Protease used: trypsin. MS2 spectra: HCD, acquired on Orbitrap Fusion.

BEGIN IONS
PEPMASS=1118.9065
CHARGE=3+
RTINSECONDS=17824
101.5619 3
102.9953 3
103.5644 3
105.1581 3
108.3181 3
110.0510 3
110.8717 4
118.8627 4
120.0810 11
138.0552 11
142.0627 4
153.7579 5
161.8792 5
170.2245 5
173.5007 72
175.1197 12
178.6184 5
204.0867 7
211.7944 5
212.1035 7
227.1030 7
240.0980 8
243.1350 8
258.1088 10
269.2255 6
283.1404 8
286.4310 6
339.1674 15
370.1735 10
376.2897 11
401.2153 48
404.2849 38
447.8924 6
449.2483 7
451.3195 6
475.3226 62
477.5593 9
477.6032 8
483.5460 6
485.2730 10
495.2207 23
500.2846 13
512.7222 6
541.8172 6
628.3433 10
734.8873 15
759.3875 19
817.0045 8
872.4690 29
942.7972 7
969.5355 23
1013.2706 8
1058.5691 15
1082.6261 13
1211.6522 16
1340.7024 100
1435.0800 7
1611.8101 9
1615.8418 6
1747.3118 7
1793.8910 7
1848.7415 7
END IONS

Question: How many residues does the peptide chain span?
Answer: A total of 28 residues.

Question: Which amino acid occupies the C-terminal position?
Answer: R = arginine.

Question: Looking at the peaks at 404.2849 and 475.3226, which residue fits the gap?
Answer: The residue matching the gap of 71.0377 is alanine (A), residue mass 71.0371.

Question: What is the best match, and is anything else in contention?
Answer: (+304.21)-VAPPNADLEQEFQDGVPNASVIMQVPER
Confidence: secure, 99%

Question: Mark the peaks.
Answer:
- imm F, 120.0810
- y1, 175.1197
- internal PN, 212.1035
- internal PE, 227.1030
- internal EQ-18, 240.0980
- internal LE, 243.1350
- internal EQ, 258.1088
- internal PNA, 283.1404
- internal PNAS, 370.1735
- a1, 376.2897
- y3, 401.2153
- b1, 404.2849
- b2, 475.3226
- internal PPNAD, 495.2207
- y4, 500.2846
- y5, 628.3433
- y6, 759.3875
- y7, 872.4690
- b7, 969.5355
- y9, 1058.5691
- b8, 1082.6261
- y12, 1340.7024
- y15, 1611.8101
- b12, 1615.8418

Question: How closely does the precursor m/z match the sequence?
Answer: Calculated m/z 1118.9035 implies an error of +2.7 ppm.